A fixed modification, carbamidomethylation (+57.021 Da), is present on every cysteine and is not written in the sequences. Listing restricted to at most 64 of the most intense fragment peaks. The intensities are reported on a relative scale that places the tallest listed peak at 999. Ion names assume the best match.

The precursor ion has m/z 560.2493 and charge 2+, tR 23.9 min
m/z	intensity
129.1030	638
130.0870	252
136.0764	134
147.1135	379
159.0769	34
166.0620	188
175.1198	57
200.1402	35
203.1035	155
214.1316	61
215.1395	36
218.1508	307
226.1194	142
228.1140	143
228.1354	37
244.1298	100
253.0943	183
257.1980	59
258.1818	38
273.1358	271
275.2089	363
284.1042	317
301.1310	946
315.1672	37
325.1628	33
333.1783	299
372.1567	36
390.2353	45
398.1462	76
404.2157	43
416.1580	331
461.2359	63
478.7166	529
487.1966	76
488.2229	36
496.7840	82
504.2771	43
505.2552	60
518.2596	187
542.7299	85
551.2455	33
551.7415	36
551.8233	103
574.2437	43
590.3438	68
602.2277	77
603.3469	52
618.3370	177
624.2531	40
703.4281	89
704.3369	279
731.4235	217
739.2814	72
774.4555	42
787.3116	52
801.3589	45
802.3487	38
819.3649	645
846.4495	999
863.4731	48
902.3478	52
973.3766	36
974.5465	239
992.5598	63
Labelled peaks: y1+ +K (147.1135), y2+ +A (218.1508), y3+ +D (333.1783), y4+ +A (404.2157), y5+ +G (461.2359), y6+ +G (518.2596), y7+ +W (704.3369), y8+ +D (819.3649), y9++ +H (478.7166), b2+ +YH (301.1310), b3+ +D (416.1580), b7+ (787.3116), b8+ +D (902.3478), b9+ +A (973.3766), b9++ (487.1966), y1-H2O+ (129.1030), y1-NH3+ (130.0870), y2-H2O+ (200.1402), y3-H2O+ (315.1672), y8-H2O+ (801.3589), b3-H2O+ (398.1462), a2+ (273.1358), p-H2O++ (551.2455), internal HD (253.0943), Y immonium (136.0764)
Likeliest peptide: YHDWGGADAK - confident
Calculated monoisotopic mass: 1118.4781 Da | Error: +5.3 ppm | Intensity explained: 57% | Bonds covered: 9 of 9 | Organism: Homo sapiens | Neutral mass: 1118.484 Da | Order taken from the database: none
Looks chimeric with: GRQYLLDKK [z=2] - b2+ (214.1316), y2+ (275.2089), y3+ (390.2353), b4+ (505.2552), b5+ (618.3370), b6+ (731.4235), b7+ (846.4495), b8+ (974.5465)

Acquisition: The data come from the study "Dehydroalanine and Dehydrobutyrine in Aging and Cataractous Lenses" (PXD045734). The sample was obtained from Homo sapiens. The digesting enzyme was trypsin. Acquired on Q Exactive with HCD.